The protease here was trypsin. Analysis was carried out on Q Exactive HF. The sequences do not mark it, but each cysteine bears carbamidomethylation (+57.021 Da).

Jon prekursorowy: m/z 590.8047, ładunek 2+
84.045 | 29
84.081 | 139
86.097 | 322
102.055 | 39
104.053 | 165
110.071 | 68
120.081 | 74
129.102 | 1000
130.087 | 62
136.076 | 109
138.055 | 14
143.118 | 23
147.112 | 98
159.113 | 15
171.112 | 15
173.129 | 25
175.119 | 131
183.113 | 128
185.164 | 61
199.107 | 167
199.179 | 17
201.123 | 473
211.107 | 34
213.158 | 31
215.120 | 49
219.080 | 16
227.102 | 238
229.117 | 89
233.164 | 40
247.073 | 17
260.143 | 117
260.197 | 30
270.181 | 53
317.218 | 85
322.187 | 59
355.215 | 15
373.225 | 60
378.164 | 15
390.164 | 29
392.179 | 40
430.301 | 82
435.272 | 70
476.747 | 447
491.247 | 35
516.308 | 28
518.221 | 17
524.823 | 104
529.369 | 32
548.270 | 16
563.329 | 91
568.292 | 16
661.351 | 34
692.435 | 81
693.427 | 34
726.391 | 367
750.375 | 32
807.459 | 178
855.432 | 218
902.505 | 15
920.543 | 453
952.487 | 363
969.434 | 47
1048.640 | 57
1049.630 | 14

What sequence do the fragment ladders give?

The 2+ precursor at m/z 590.8047 corresponds to a neutral mass of 1179.595 Da.

Reading the y ions from the C-terminus, with water plus a proton (19.018) as the start:
y1 175.119: +156.101 = R
y2 322.187: +147.068 = F
y3 435.272: +113.085 = L/I
y4 563.329: +128.057 = Q
y5 726.391: +163.062 = Y
y6 855.432: +129.041 = E
y7 952.487: +97.055 = P
Gap between the last y ion and the whole peptide (MH+): 228.12 = tentatively D + L/I, or E + V, order unknown

The steps fix <228.12>PEYQLFR, where a mass stands for residues that they leave open. L stands for leucine or isoleucine, which have the same mass.

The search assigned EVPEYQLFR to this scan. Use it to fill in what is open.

228.12 Da is EV, whose residues add up to 228.111.
Its calculated mass is 1179.592 Da, and the precursor gives 1179.595.

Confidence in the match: high, 99%
Annotation: 84.045 (Imm-E-H2O), 86.097 (Imm-L/I), 102.055 (a1), 120.081 (Imm-F), 136.076 (Imm-Y), 175.119 (y1), 199.107 (internal PE-CO), 201.123 (a2), 211.107 (b2-H2O), 227.102 (internal PE), 229.117 (b2), 322.187 (y2), 390.164 (internal PEY), 435.272 (y3), 476.747 (y7(2+)), 518.221 (internal PEYQ), 563.329 (y4), 726.391 (y5), 855.432 (y6), 952.487 (y7)
Probable second peptide in the scan: MKLDYVLGLK/2 at m/z 590.34, with 147.112 (y1), 260.143 (b2), 260.197 (y2), 317.218 (y3), 373.225 (b3), 430.301 (y4), 529.369 (y5), 692.435 (y6), 807.459 (y7), 920.543 (y8), 1048.640 (y9)